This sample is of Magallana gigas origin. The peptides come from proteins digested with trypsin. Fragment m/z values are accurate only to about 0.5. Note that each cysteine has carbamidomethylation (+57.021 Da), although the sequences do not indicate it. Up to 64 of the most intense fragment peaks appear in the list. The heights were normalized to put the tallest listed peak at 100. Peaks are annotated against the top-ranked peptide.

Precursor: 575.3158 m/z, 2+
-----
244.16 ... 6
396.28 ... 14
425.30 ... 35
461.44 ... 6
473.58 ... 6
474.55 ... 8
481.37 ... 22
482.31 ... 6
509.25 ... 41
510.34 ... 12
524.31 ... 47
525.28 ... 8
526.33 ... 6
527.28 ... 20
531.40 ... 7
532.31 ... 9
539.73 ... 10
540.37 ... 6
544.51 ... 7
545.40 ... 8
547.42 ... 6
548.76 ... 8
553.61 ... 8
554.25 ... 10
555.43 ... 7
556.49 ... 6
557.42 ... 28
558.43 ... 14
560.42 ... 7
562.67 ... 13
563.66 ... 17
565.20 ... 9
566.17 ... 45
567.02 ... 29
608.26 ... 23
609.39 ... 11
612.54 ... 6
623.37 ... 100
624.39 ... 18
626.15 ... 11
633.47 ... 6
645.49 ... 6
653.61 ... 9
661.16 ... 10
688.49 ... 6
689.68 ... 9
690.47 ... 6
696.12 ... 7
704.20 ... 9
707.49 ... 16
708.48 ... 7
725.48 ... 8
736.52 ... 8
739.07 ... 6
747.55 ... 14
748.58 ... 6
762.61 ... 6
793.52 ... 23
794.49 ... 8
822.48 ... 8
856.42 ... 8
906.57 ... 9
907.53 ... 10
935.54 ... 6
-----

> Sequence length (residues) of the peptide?
10 residues in total.

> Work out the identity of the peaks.
623.37 y5 | 524.31 y4 | 566.17 precursor-H2O^2 | 509.25 b5-H2O | 425.30 y3 | 793.52 y7 | 608.26 b6-H2O | 527.28 b5 | 624.39 y5 iso1 | 707.49 b7-H2O | 396.28 b4-H2O | 510.34 b5-H2O iso1 | 906.57 y8 | 725.48 b7 | 525.28 y4 iso1 | 736.52 y6 | 244.16 b2

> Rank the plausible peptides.
ENLGIVVSYR, very high, 99%

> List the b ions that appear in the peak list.
b2, b5 and b7.

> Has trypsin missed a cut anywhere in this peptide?
No.

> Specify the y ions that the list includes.
y3, y4, y5, y6, y7 and y8.